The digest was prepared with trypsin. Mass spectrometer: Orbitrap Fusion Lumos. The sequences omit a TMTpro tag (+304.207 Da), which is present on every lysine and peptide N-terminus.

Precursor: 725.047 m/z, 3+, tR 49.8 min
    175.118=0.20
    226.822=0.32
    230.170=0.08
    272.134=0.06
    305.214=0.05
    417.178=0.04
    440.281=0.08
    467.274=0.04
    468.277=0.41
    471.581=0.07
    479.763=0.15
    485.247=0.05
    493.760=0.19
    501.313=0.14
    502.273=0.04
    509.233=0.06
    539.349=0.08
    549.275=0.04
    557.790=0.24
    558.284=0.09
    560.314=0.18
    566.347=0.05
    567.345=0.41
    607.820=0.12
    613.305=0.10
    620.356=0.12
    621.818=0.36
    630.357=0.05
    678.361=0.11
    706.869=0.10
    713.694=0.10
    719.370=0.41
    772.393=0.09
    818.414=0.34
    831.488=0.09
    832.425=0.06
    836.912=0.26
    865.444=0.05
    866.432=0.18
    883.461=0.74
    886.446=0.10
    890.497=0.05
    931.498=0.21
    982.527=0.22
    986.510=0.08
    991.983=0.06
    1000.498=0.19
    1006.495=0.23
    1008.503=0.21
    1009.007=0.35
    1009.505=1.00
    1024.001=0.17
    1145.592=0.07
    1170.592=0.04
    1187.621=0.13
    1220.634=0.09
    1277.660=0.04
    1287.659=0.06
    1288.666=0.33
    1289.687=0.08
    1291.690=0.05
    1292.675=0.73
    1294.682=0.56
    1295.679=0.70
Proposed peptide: GREMAHQQIGMEVLNR - almost certain
Theoretical neutral mass: 2172.1217 Da
Matched intensity: 29%
Observed mass: 2172.119 Da
Residues whose order the peaks leave open: G1-H6, L14-N15
Fragment assignments: {"175.12": "y(1)+", "272.13": "y(2)-NH3+", "305.21": "intact tag", "417.18": "GMEV internal", "485.25": "b(6)-NH3++", "493.76": "b(6)++", "501.31": "y(4)+", "549.28": "b(7)-NH3++", "557.79": "b(7)++", "613.31": "b(8)-NH3++", "621.82": "b(8)++", "630.36": "y(5)+", "678.36": "b(9)++", "706.87": "b(10)++", "719.37": "p-NH3+++", "772.39": "b(11)++", "818.41": "y(7)+", "832.43": "b(5)-NH3+", "836.91": "b(12)++", "886.45": "b(13)++", "931.50": "y(8)+", "986.51": "b(6)+", "1170.59": "y(10)-NH3+", "1187.62": "y(10)+"}
Looks chimeric with: YVPPEGQSLR (2+), giving y(5)+ 560.31, b(2)+ 567.35, y(8)+ 883.46, b(5)+ 890.50, y(9)+ 982.53